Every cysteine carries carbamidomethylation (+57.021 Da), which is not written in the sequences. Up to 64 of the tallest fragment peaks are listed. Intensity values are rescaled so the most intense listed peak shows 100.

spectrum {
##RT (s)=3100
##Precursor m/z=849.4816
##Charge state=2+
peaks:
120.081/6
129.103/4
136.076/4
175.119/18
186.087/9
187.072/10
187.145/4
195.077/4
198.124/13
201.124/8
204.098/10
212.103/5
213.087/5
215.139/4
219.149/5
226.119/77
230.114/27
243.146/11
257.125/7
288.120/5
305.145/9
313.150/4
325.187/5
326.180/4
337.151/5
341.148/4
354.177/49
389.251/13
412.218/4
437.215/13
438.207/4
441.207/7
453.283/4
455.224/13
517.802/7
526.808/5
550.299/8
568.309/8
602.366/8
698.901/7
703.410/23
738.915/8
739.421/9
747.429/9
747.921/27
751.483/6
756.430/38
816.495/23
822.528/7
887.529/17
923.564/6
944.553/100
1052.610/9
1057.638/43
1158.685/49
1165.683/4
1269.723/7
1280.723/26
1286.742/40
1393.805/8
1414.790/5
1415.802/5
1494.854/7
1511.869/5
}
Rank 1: VSPQQTLGALTNVTLR
Assignment confidence: 50%
Next best: VSPQQTIGALTNVTLR [50%]
Leucine and isoleucine cannot be told apart here.
Assignments for the leading candidate: y(1) (175.119), internal TL-CO (187.145), internal PQ-CO (198.124), internal VT (201.124), internal QT-H2O (212.103), internal TL (215.139), internal PQ (226.119), internal QT (230.114), internal QQ (257.125), internal SPQ (313.150), internal PQQ (354.177), y(3) (389.251), b(4) (412.218), internal SPQQ (441.207), internal PQQT (455.224), internal PQQTL (568.309), y(5) (602.366), y(13)-H2O(2+) (698.901), y(6) (703.410), y(14)-H2O(2+) (747.429), y(14)-NH3(2+) (747.921), y(14)(2+) (756.430), y(7) (816.495), y(8) (887.529), y(9) (944.553), y(10) (1057.638), y(11) (1158.685), y(12)-NH3 (1269.723), y(12) (1286.742), y(13) (1414.790), y(13) iso1 (1415.802)

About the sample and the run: The sample analysed here came from Myxococcus xanthus DK 1622. The sample: strain: DK1622 derivative. Cleaved with trypsin. The instrument used was Q Exactive.